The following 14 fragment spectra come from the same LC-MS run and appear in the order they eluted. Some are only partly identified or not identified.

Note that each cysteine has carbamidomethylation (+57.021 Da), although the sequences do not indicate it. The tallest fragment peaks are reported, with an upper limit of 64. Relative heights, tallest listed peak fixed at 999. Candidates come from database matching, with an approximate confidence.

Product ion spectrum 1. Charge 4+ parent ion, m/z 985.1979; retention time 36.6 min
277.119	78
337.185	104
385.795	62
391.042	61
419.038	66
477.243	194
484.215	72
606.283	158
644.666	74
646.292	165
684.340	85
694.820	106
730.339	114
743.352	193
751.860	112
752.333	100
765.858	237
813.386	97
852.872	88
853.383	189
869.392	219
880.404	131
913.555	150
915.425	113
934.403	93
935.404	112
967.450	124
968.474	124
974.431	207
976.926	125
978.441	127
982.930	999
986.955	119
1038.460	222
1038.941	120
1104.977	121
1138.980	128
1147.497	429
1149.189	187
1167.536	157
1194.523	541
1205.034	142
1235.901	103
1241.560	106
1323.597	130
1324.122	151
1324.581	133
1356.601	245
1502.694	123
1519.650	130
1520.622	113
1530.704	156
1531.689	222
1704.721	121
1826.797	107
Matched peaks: 277.119 internal-EF, 337.185 internal-PPAA, 477.243 y4, 484.215 y8++, 606.283 y5, 646.292 b12++, 694.820 b13++, 730.339 b14++, 743.352 y6, 765.858 b15++, 813.386 b16-H2O++, 852.872 y15++, 869.392 b7, 880.404 y7, 934.403 y16++, 967.450 y8, 974.431 y17-NH3++, 978.441 b19-NH3++, 982.930 y17++, 986.955 b19++, 1038.460 y18-NH3++, 1138.980 y20-NH3++, 1147.497 y20++, 1194.523 b11, 1323.597 y24++, 1356.601 y12, 1519.650 y13, 1530.704 b15, 1704.721 y15
Interpretation: SEFEGYRPNGGPPAAISNQPYNAYSNTSSHHETSNR at M+1
Probability correct: 0.90

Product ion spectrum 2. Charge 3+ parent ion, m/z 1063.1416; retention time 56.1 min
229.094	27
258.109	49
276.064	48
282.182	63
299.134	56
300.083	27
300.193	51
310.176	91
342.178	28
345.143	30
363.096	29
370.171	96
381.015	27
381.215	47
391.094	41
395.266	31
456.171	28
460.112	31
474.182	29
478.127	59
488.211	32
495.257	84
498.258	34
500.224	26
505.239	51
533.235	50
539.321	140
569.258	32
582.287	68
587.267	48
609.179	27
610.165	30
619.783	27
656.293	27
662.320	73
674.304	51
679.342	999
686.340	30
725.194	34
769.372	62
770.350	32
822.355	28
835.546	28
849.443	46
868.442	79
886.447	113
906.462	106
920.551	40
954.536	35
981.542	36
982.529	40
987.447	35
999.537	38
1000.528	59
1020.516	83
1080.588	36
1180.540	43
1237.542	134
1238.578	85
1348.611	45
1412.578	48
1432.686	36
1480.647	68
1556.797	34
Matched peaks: 229.094 internal-NGG, 258.109 internal-EQ, 276.064 internal-DC, 282.182 b3-H2O, 299.134 internal-PSN, 300.193 b3, 310.176 y2, 342.178 internal-NGGL, 345.143 internal-SEQ, 363.096 internal-CDS, 370.171 internal-PSNA, 381.215 y3, 391.094 internal-DCD, 395.266 b4-H2O, 474.182 internal-SEQE, 478.127 internal-DCDS, 495.257 y4, 533.235 internal-PSNAY, 582.287 y5, 662.320 y6-NH3, 674.304 y13-H2O++, 679.342 y6, 849.443 y8, 868.442 b8-H2O, 886.447 b8, 906.462 y9, 999.537 b9, 1020.516 y10, 1080.588 b10-H2O, 1180.540 y11, 1348.611 y13-NH3, 1480.647 y14
Interpretation: LVSLSEQELVDCDSMDQGCNGGLPSNAYK at M+1
Probability correct: 0.99

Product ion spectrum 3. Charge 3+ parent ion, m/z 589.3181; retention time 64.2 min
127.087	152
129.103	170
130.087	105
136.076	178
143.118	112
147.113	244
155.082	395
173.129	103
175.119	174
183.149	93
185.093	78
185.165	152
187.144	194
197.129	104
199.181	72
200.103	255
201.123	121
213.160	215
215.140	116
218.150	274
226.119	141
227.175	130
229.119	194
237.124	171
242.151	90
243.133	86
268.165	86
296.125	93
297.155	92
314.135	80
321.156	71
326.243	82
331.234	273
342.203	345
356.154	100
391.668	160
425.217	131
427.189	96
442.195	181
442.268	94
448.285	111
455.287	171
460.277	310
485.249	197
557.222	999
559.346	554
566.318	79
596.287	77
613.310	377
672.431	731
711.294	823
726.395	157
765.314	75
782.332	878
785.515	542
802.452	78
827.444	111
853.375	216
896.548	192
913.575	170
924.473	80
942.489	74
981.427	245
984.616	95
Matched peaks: 127.087 internal-PG-CO, 129.103 y1-H2O, 130.087 y1-NH3, 147.113 y1, 155.082 internal-PG, 185.093 b2, 185.165 internal-LV-CO, 199.181 internal-LL-CO, 200.103 internal-AQ, 201.123 y2-NH3, 213.160 internal-LV, 215.140 internal-EL-CO, 218.150 y2, 226.119 internal-PGA, 227.175 internal-LL, 229.119 internal-VE, 242.151 internal-QL, 243.133 internal-EL, 296.125 b3-H2O, 297.155 internal-PGAA, 314.135 b3, 326.243 internal-LLV, 331.234 y3, 342.203 internal-LVE, 425.217 internal-PGAAQ, 442.195 b4, 442.268 y4-H2O, 448.285 y8-H2O++, 455.287 internal-LLVE, 460.277 y4, 557.222 b5, 559.346 y5, 672.431 y6, 711.294 b7, 782.332 b8, 785.515 y7, 853.375 b9, 896.548 y8-NH3, 913.575 y8, 981.427 b10, 984.616 y9
Interpretation: PSEQDPGAAQLLVELAK
Probability correct: 0.90

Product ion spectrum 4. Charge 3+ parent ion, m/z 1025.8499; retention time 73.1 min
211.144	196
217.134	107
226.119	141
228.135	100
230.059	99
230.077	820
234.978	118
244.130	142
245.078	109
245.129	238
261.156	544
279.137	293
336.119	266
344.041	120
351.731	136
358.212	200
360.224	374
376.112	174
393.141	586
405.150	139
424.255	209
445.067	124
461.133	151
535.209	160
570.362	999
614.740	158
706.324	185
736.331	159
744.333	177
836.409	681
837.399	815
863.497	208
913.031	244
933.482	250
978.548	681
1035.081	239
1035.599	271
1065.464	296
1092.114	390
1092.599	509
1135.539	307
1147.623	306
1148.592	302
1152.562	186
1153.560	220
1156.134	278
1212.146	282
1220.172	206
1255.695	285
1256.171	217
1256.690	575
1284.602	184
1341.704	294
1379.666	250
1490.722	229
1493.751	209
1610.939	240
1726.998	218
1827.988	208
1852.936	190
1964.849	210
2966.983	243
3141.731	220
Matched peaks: 230.077 b2, 244.130 y2-NH3, 261.156 y2, 336.119 internal-DYG, 360.224 y3, 376.112 b3-NH3, 393.141 b3, 424.255 internal-PLVN, 570.362 y5, 863.497 y15++, 913.031 y16++, 978.548 y17++, 1035.081 y18++, 1092.114 y19++, 1147.623 y20-NH3++, 1156.134 y20++, 1220.172 y21++, 1255.695 y22++, 1341.704 y24++, 1610.939 y14
Interpretation: NDYGDAQQNIMVDLATRPNFIQPLVNK at M+1
Probability correct: 0.95

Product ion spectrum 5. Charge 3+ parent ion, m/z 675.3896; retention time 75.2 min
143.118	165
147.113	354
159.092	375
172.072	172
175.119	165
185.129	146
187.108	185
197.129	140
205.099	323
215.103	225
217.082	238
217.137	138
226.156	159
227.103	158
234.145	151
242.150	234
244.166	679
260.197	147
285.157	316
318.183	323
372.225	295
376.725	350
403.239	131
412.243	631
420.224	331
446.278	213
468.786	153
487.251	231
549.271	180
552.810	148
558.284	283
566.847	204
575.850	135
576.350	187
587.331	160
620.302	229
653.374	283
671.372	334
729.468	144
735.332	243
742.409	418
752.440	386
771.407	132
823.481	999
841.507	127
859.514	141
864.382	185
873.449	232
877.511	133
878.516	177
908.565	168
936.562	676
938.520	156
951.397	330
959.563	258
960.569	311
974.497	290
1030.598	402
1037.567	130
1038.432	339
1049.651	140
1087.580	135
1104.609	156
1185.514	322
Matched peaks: 147.113 y1, 185.129 internal-AL, 197.129 internal-PV, 226.156 y2-H2O, 242.150 internal-AVA, 244.166 y2, 318.183 b6-H2O++, 372.225 y4, 376.725 b7++, 403.239 b8-H2O++, 412.243 b8++, 468.786 b9++, 487.251 y5, 558.284 y6, 566.847 b11-H2O++, 575.850 b11++, 576.350 b11++ 13C, 653.374 b6, 671.372 y7, 742.409 y8, 752.440 b7, 823.481 b8, 873.449 y9, 908.565 a9, 936.562 b9, 974.497 y10, 1049.651 b10, 1087.580 y11
Interpretation: QTRPVAVALLTMALADGAPK at M+1
Probability correct: 0.99

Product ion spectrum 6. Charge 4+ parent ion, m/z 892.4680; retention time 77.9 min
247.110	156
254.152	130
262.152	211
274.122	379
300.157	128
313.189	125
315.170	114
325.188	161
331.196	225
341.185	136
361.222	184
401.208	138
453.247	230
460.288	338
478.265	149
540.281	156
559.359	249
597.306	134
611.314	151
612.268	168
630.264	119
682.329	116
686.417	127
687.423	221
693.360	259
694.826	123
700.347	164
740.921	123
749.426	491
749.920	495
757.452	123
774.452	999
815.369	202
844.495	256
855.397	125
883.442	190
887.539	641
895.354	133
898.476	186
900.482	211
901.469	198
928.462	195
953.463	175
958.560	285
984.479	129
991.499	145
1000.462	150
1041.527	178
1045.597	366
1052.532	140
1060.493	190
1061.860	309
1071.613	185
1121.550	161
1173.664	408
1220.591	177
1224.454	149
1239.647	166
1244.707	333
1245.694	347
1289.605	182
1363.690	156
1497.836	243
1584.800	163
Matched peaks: 254.152 internal-PGV, 262.152 y2, 300.157 b3, 315.170 internal-SQV, 325.188 internal-PGVA, 341.185 internal-SPGV, 361.222 y3, 401.208 b4, 453.247 internal-PGVAQ, 460.288 y4, 540.281 internal-PGVAQS, 559.359 y5, 682.329 b7-H2O, 687.423 y6, 700.347 b7, 740.921 y15-NH3++, 749.426 y15++, 749.920 y15++ 13C, 774.452 y7, 815.369 b8, 887.539 y8, 928.462 b9, 958.560 y9, 1041.527 b10, 1045.597 y10, 1173.664 y11, 1244.707 y12, 1497.836 y15
Interpretation: GELTEGIDILDENGQVIGQSPGVAQSAISQVVVSR at M+1
Probability correct: 0.90
Runners-up: GELTEGIDILDEN(+0.98)GQVIGQSPGVAQSAISQVVVSR (prob. 0.05)
The extra dalton could be deamidation or an isotope peak.

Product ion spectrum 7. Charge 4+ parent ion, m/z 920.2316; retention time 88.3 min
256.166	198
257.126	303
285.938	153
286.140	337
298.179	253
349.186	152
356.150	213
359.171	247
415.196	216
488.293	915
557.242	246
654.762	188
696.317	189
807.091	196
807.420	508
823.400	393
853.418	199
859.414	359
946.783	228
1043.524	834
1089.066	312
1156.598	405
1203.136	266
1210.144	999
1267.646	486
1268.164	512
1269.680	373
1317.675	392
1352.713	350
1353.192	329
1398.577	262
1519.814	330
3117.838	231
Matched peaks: 256.166 internal-AAI, 257.126 internal-ANA, 286.140 internal-AVD, 298.179 b3-H2O, 349.186 y6-NH3++, 359.171 internal-PFN, 488.293 y4, 807.091 y22+++, 807.420 y22+++ 13C, 859.414 b9, 1043.524 b11, 1156.598 y11, 1210.144 y22++, 1267.646 y23++, 1269.680 y12, 1352.713 y25++, 1519.814 y14
Interpretation: LTTESANAAIAVDPFNFSAHVLHLLGTNGPEPMIK at M+2
Probability correct: 0.90

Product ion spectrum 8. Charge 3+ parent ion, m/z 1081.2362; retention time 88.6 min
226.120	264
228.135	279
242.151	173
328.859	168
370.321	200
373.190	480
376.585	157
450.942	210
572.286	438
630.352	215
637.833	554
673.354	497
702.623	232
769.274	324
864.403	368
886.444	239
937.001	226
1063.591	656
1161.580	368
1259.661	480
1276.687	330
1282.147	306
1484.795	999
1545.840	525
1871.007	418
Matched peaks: 373.190 b3, 630.352 y11-NH3++, 1063.591 y9, 1161.580 y21-NH3++, 1259.661 y11-NH3, 1276.687 y11, 1545.840 y14, 1871.007 y17
Interpretation: SVWIQVTSPANWPNNPTANVNFINSIISR at M+2
Probability correct: 0.55

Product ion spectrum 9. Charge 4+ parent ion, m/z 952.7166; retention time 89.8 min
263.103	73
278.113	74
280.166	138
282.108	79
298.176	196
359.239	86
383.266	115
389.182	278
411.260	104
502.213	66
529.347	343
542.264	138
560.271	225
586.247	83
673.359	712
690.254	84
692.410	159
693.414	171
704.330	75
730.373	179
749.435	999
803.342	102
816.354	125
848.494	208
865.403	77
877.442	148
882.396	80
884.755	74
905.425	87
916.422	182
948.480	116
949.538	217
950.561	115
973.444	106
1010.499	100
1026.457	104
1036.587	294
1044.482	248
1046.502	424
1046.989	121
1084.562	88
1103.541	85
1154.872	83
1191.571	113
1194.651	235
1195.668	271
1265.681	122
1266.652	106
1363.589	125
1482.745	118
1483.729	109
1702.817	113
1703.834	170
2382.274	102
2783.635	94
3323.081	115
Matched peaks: 263.103 b2, 278.113 internal-GYG, 280.166 internal-PSL-H2O, 298.176 internal-PSL, 359.239 y3, 389.182 internal-PYQ, 411.260 internal-PSLI, 529.347 y5, 542.264 b5-H2O, 560.271 b5, 673.359 b6, 692.410 y6, 693.414 y6 13C, 749.435 y7, 848.494 y8, 949.538 y9, 1036.587 y10, 1194.651 y12, 1265.681 y13, 1482.745 y15, 1702.817 y17, 1703.834 y17 13C
Interpretation: FDPSLIPEMGSMGLLGAPYQGYGCAGTSTVGYGLIAR at M+1
Probability correct: 0.75
Runners-up: FDPSLIPEMGSMGLLGAPYQ(+0.98)GYGCAGTSTVGYGLIAR (prob. 0.15)
The extra dalton could be deamidation or an isotope peak.

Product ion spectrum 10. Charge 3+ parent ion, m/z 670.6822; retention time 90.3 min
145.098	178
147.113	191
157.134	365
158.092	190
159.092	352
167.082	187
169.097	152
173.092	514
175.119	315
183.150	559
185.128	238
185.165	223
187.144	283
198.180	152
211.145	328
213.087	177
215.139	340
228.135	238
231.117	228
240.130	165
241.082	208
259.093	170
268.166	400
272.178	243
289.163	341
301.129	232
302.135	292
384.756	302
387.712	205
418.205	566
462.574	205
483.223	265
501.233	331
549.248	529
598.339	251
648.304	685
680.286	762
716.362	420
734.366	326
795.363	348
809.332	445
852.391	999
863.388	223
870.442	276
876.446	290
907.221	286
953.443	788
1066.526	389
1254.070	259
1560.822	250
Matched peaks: 145.098 a2, 147.113 y1, 173.092 b2, 268.166 b3-H2O, 302.135 internal-TAE, 483.223 y4-H2O, 501.233 y4, 648.304 y5, 716.362 b7-H2O, 734.366 b7, 795.363 y6, 852.391 y7, 953.443 y8, 1066.526 y9
Interpretation: ATITAEFPILTGFFQN(-17.03)EK
Probability correct: 0.50
Runners-up: ATITAEFPILTGFFQ(-17.03)NEK (prob. 0.20)
Positional isomers that this scan does not fully resolve.

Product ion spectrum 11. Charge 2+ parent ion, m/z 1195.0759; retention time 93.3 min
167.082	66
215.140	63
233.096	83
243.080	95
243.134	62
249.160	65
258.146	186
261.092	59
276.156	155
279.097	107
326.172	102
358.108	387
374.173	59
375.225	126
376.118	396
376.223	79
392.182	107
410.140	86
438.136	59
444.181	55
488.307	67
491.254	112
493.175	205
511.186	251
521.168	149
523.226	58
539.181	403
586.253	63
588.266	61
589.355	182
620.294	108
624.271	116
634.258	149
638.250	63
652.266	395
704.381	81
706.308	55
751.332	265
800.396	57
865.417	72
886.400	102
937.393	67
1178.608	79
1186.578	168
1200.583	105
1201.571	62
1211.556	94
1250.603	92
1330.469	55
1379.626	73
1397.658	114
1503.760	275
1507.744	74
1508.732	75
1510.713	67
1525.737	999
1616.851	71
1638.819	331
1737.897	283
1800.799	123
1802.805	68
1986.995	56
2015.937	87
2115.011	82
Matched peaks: 215.140 internal-TI, 233.096 a2, 243.080 b2-H2O, 258.146 y2-H2O, 261.092 b2, 276.156 y2, 279.097 internal-DY, 358.108 b3-H2O, 375.225 y3, 376.118 b3, 376.223 internal-YIV, 392.182 internal-DYI, 410.140 internal-MDY, 488.307 y4, 511.186 a4, 521.168 b4-H2O, 523.226 internal-MDYI, 539.181 b4, 589.355 y5, 624.271 a5, 634.258 b5-H2O, 652.266 b5, 704.381 y6, 751.332 b6, 1178.608 y10, 1186.578 parent-NH3++, 1211.556 b10, 1507.744 y13-H2O, 1508.732 y13-NH3, 1525.737 y13, 1638.819 y14, 1737.897 y15, 1800.799 b15
Interpretation: EMDYIVLPIDMETIDTLVEK, carrying a sodium ion in place of a proton (+21.982 Da) at an undetermined site
Probability correct: 0.90

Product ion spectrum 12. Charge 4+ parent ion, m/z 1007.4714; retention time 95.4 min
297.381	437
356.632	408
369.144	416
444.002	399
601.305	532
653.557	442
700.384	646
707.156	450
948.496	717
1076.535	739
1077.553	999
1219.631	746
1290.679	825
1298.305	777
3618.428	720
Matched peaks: 601.305 y5, 700.384 y6, 948.496 y8, 1076.535 b10
Interpretation: VLIYNGDVDSVCSMFEAESMINNFAAAQTFVSNQPR at M+2
Probability correct: 0.35
Runners-up: VLIYN(+0.98)GDVDSVCSMFEAESMINNFAAAQTFVSNQPR at M+1 (prob. 0.20)
The extra dalton could be deamidation or an isotope peak.

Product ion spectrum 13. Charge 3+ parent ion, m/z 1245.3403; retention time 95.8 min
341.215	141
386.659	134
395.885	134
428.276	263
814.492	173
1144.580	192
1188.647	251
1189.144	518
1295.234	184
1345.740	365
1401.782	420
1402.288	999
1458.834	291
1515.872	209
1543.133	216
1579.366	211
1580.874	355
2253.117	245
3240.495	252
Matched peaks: 428.276 y3, 1144.580 b10, 1189.144 y21++, 1295.234 y23++, 1345.740 y24++, 1402.288 y25++, 1458.834 y26++, 1515.872 y27++
Interpretation: TVDCVQNILTVIPLQLLSYHIAELN(+0.98)GANVDRPR at M+1
Probability correct: 0.45
Runners-up: TVDCVQNILTVIPLQLLSYHIAELNGAN(+0.98)VDRPR at M+1 (prob. 0.10)

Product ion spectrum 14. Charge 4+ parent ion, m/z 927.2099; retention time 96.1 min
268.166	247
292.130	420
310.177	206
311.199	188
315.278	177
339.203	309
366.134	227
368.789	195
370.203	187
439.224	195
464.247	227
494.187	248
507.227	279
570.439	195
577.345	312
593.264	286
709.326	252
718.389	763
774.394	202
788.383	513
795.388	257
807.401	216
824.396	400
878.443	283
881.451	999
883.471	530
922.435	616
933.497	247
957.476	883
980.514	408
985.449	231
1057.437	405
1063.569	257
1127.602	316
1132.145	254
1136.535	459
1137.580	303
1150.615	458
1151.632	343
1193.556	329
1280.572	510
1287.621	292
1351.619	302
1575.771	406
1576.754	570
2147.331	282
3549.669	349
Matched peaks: 310.177 y2, 366.134 b3, 439.224 y3, 494.187 b4, 593.264 b5, 788.383 y13++, 957.476 y17++, 1063.569 y19++, 1575.771 y13
Interpretation: DSYQVYFPLMTTMVLPGIAPMLQHSNVTEEYK at M+3
Probability correct: 0.90

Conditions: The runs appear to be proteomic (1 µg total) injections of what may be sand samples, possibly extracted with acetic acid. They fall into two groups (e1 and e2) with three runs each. Proteins were cut into peptides with trypsin. Fragmentation method: HCD.